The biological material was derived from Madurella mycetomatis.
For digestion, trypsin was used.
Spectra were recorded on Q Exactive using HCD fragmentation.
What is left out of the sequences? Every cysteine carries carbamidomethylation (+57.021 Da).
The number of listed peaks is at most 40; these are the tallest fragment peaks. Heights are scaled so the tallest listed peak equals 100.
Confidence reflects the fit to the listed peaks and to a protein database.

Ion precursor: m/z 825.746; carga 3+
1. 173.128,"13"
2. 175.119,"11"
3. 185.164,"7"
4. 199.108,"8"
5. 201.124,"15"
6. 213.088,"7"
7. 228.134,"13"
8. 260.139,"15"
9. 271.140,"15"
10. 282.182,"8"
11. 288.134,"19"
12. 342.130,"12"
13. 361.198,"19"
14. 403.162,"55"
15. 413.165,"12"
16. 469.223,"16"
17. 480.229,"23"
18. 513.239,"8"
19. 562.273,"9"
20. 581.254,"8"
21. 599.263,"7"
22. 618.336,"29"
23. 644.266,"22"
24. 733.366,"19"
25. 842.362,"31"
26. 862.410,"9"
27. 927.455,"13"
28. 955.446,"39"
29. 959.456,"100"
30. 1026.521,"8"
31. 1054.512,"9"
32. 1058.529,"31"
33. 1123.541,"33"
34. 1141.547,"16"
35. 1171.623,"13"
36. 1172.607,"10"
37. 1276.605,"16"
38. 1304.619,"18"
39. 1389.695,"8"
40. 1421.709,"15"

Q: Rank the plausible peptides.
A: DRNEEPTLVSYIVPEDKEWR - 0.99

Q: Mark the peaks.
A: y1 175.119, y2 361.198, y4 618.336, y5 733.366, y6 862.410, y7 959.456, y7++ 480.229, y8 1058.529, y9 1171.623, y11 1421.709, b5 644.266, b7 842.362, b8 955.446, b9 1054.512, b10 1141.547, b11 1304.619, b7-NH3++ 413.165, b8-H2O++ 469.223, b10-H2O 1123.541, b10-H2O++ 562.273, a8 927.455, a9 1026.521, int. PT 199.108, int. PED 342.130